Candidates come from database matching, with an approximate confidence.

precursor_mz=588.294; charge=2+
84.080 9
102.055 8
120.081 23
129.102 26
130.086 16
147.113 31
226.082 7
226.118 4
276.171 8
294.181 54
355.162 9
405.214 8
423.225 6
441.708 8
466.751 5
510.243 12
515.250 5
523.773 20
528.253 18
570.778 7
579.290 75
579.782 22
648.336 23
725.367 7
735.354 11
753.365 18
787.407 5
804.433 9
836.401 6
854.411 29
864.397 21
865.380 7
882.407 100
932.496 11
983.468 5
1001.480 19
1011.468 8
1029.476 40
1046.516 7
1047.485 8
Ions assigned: y1 +K 147.113; y2 +F 294.181; y3 +E 423.225; y5 +PQ 648.336; y6 +R 804.433; y7 +Q 932.496; y7^2+ 466.751; y8^2+ +N 523.773; b4 528.253; b6 +PQ 753.365; b7 +E 882.407; b7^2+ 441.708; b8 +F 1029.476; y1-H2O 129.102; y1-NH3 130.086; y2-H2O 276.171; y3-H2O 405.214; y6-NH3 787.407; b2-H2O 226.082; b4-H2O 510.243; b6-H2O 735.354; b7-H2O 864.397; b7-NH3 865.380; b8-H2O 1011.468; a1 102.055; a6 725.367; a7 854.411; a8 1001.480; parent-H2O^2+ 579.290; parent-NH3^2+ 579.782; PQ internal 226.118; PQE internal 355.162; immonium K-NH3 84.080; immonium F 120.081
Proposed peptide: ENQRPQEFK (confidence 0.99)
Mods: none | Formula: C50H78N16O17 | Theoretical neutral mass: 1174.5731 Da | Bond coverage: 7 of 8 | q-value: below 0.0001 | From protein: Eukaryotic initiation factor-3 subunit 10, putative (TGME49_201680, S8GP08) | Residues: 200-208 | Species: Toxoplasma gondii | Observed mass: 1174.573 Da | Residues the ladder does not order: P5-Q6

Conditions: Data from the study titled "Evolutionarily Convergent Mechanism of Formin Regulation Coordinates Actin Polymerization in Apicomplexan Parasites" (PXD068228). The biological material was derived from Toxoplasma gondii ME49. Recorded for this sample: strain: ME49; extract: in-gel tryptic digest. The digestion used trypsin. Tandem mass spectra were obtained on Orbitrap Eclipse.